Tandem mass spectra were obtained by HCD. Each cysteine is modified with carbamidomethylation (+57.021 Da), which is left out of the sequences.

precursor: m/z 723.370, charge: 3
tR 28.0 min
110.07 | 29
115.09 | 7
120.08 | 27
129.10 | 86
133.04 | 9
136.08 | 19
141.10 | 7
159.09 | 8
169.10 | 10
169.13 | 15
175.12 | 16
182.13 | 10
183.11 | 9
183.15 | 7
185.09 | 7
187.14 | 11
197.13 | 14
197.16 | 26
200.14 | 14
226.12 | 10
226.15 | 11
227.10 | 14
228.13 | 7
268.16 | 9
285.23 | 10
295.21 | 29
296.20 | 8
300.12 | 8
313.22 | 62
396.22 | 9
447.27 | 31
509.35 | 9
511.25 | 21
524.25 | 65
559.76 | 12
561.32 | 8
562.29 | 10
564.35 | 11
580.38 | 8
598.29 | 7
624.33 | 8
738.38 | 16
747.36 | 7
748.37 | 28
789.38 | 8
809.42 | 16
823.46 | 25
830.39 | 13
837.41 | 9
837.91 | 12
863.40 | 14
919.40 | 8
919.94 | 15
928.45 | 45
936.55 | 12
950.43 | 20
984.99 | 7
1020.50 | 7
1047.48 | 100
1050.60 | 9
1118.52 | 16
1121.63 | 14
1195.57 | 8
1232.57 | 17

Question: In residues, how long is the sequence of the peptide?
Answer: Peptide length = 20 residues.

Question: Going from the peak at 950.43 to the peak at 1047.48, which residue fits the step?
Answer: They sit 97.05 apart, and that matches proline (P) (residue mass 97.05).

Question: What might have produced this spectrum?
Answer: KAIPVAQDLNAPSDWDSRGK
Estimated confidence: 90%
Other candidates: n/a

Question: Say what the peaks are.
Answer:
129.10	y1-H2O
141.10	internal-AP-CO
159.09	Imm-W
169.10	internal-AP
182.13	b2-H2O
183.11	b2-NH3
185.09	internal-PS
197.13	b4-NH3^2+
200.14	b2
228.13	internal-LN
268.16	internal-PVA
285.23	a3
295.21	b3-H2O
296.20	b3-NH3
300.12	internal-PSD
313.22	b3
396.22	internal-PVAQ
447.27	y4
509.35	b5
511.25	internal-PVAQD
524.25	y9^2+
559.76	y10^2+
561.32	b11^2+
562.29	y5
580.38	b6
624.33	internal-PVAQDL
748.37	y6
823.46	b8
830.39	y15^2+
863.40	y7
919.94	y17-NH3^2+
928.45	y17^2+
936.55	b9
950.43	y8
984.99	y18^2+
1020.50	y19^2+
1047.48	y9
1050.60	b10
1118.52	y10
1121.63	b11
1232.57	y11

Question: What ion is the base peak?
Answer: The peak at m/z 1047.48 comes from y9, that is, the last 9 residues (PSDWDSRGK), charge 1+.